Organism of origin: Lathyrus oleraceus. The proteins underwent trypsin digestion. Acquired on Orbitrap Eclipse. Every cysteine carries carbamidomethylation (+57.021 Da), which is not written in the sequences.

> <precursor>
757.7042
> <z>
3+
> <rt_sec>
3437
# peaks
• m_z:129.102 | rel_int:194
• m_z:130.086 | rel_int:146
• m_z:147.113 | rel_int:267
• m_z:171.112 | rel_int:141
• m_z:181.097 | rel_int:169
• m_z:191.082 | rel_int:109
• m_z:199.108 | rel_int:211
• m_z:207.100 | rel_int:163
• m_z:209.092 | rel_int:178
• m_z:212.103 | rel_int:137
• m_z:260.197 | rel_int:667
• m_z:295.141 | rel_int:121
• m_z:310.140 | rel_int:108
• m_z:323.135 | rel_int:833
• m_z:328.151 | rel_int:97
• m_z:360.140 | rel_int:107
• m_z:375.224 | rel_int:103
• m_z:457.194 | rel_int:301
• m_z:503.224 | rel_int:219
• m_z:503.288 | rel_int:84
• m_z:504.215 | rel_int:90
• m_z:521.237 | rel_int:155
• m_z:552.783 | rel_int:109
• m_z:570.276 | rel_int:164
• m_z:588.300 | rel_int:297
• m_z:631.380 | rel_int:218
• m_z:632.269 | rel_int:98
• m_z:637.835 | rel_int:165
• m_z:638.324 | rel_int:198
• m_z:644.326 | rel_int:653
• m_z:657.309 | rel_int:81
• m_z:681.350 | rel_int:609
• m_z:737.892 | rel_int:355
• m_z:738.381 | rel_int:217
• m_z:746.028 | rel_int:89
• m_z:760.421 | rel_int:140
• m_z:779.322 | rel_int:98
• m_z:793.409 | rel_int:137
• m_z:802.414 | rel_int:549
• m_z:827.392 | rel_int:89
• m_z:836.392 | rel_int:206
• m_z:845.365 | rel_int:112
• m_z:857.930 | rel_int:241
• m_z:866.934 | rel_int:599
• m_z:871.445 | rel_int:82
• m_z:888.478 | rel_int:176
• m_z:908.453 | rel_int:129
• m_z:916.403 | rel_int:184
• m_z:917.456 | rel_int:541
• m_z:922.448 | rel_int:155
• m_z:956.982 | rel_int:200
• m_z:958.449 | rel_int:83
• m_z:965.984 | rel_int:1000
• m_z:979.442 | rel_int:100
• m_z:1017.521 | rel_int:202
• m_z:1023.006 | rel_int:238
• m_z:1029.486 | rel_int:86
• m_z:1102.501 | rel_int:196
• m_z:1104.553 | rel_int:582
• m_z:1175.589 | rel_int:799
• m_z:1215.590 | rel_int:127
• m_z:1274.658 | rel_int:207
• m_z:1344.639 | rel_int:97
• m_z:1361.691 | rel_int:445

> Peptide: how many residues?
Length: 20 residues.

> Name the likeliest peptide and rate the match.
EPNPTEEISVASEQEKQDIK
Confidence: very high

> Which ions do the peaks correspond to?
965.984 y17++; 323.135 b3-H2O; 1175.589 y10; 260.197 y2; 644.326 y17+++; 681.350 y12++; 866.934 y15++; 1104.553 y9; 802.414 y14++; 917.456 y16++; 1361.691 y12; 737.892 y13++; 457.194 internal PTEE; 588.300 y10++; 147.113 y1; 857.930 y15-H2O++; 1023.006 y18++; 631.380 y5; 199.108 a2; 1274.658 y11; 1017.521 y8; 956.982 y17-H2O++; 129.102 y1-H2O; 209.092 b2-H2O; 888.478 y7; 637.835 y11++; 570.276 internal PTEEI; 521.237 b5-H2O; 130.086 y1-NH3; 171.112 internal VA; 760.421 y6; 212.103 internal PN; 793.409 y14-H2O++; 908.453 y16-H2O++; 552.783 y9++; 310.140 internal PTE-H2O; 360.140 internal TEE; 375.224 y3; 979.442 b9-H2O; 779.322 b7-H2O; 328.151 internal PTE; 503.288 y4; 871.445 y7-NH3; 657.309 internal PTEEIS